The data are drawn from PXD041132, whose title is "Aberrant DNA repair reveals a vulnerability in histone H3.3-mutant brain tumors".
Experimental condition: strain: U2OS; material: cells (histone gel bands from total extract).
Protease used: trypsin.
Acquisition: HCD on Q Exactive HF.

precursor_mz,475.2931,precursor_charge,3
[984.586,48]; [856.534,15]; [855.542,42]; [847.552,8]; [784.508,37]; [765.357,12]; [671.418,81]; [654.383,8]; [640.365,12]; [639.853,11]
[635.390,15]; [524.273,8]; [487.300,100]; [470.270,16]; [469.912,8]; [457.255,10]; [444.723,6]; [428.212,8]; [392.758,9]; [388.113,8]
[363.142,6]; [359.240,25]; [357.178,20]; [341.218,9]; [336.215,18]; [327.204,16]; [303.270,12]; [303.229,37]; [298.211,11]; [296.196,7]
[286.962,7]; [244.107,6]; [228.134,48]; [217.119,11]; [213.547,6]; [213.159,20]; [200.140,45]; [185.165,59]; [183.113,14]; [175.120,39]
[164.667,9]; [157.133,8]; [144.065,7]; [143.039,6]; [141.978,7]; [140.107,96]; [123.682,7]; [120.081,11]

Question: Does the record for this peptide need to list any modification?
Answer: Yes, namely propionylation on K8 and propionylation on K10.

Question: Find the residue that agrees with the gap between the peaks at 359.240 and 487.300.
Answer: A gap of 128.060 fits glutamine (Q), residue mass 128.059.

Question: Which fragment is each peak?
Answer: 175.12 [y1], 359.24 [y2], 487.30 [y3], 671.42 [y4], 336.22 [y4++], 784.51 [y5], 392.76 [y5++], 855.54 [y6], 984.59 [y7], 213.16 [b2], 327.20 [b3], 640.37 [b6], 470.27 [y3-NH3], 185.17 [a2], 200.14 [LN-CO internal], 228.13 [LN internal], 298.21 [LK[Propionyl] internal], 341.22 [LNL internal], 357.18 [NLE internal], 428.21 [NLEA internal]

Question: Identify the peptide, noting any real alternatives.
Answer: VLNLEALK[Propionyl]QK[Propionyl]R, probability 90%

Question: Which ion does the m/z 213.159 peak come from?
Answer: The peak at m/z 213.159 is b2: the first 2 residues (VL), charge 1+.

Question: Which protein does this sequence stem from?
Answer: DENN domain-containing protein 10 (DENND10, Q8TCE6), residues 326 to 336 (not unique: other genes encoding it, 1).

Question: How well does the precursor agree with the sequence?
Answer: The theoretical m/z is 475.2926, which gives an error of +1.1 ppm.